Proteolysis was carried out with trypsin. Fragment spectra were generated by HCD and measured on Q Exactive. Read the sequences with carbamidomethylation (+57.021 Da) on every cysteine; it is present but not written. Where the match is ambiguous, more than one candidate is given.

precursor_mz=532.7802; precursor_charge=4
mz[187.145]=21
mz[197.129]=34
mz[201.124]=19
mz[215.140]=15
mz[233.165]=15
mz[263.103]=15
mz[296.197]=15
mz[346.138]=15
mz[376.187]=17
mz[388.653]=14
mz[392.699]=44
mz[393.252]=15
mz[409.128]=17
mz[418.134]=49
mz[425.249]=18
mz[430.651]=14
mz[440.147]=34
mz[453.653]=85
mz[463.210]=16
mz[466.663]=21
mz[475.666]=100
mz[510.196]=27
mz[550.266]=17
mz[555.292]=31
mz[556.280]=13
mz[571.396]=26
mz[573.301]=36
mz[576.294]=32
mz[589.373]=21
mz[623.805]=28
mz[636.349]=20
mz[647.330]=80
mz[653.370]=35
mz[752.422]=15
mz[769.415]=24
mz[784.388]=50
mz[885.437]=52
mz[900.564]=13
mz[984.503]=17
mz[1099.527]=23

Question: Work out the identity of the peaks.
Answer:
y3: 463.21
y4: 576.29
y5: 647.33
y6: 784.39
y6^2: 392.70
y7: 885.44
y8: 984.50
y9: 1099.53
y9^2: 550.27
y10^2: 623.81
b6: 573.30
b8: 769.42
b6-H2O: 555.29
b6-NH3: 556.28
internal PV: 197.13
internal VT: 201.12
internal FD: 263.10
internal SGNS: 346.14
internal IFD: 376.19

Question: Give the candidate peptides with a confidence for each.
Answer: KVSGNSPVIFDVTHALQCR (99%)